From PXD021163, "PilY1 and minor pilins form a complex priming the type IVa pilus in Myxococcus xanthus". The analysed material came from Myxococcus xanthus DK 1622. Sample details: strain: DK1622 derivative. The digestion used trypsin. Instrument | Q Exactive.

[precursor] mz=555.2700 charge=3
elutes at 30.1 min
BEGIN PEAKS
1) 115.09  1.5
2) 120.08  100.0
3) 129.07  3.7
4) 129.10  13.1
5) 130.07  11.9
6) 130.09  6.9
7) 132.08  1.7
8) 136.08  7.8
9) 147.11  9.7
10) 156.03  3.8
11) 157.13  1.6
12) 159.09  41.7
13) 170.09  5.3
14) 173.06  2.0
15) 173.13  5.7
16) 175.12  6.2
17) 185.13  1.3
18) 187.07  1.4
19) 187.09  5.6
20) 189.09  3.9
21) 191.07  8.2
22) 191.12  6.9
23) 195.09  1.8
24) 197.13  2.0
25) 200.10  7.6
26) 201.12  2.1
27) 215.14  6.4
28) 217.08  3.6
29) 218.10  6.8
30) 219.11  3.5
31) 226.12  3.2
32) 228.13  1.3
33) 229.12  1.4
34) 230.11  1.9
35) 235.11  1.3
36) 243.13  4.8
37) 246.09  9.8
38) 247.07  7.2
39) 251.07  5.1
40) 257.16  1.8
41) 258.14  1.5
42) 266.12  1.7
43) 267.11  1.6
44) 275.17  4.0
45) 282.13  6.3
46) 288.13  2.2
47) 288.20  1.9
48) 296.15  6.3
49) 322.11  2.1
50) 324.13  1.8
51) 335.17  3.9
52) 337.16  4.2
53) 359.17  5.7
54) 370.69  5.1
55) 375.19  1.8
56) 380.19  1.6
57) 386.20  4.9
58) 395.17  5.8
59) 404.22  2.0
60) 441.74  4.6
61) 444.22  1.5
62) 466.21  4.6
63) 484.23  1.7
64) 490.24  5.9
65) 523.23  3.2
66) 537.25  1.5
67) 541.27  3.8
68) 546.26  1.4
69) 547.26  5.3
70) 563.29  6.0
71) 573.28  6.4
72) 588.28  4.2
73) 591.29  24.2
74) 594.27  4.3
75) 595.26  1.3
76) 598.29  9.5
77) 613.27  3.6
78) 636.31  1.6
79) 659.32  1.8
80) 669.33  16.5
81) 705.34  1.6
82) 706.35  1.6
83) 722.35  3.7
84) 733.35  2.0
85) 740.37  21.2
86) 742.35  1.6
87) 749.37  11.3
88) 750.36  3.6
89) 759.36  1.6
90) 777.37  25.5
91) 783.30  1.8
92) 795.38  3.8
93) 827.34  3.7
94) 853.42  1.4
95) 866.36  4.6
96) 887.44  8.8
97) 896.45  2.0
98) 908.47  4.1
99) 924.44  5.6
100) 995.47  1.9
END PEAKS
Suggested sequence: REGFTWFAAGHEQK
Probability correct: 0.99
Modifications: none; Molecular formula: C76H106N22O21; Calculated monoisotopic mass: 1662.7903 Da; Mass error: -1.3 ppm; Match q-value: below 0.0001; Protein: Phospholipase/carboxylesterase family protein (MXAN_5251, Q1D1S0); Protein positions: 89-102; Precursor neutral mass: 1662.788 Da
Fragment annotation: immonium F (120.08), int. AG (129.07), y1-H2O+ (129.10), y1-NH3+ (130.09), y1+ (147.11), immonium W (159.09), int. EG (187.07), int. FA-CO (191.12), int. GH (195.09), int. AAG (200.10), int. FA (219.11), y2-H2O+ (257.16), y2-NH3+ (258.14), int. AGH (266.12), int. HE (267.11), y2+ (275.17), int. TW (288.13), b5++ (296.15), int. GHE (324.13), y6++ (335.17), int. AAGH (337.16), y7++ (370.69), b6-H2O++ (380.19), y3-H2O+ (386.20), int. HEQ (395.17), y3+ (404.22), y8++ (444.22), b4+ (490.24), y4+ (541.27), a5+ (563.29), b5-H2O+ (573.28), b5+ (591.29), y5+ (598.29), y6+ (669.33), y7-H2O+ (722.35), y7+ (740.37), a6+ (749.37), b6+ (777.37), y8+ (887.44), a7+ (896.45), b7+ (924.44), b8+ (995.47)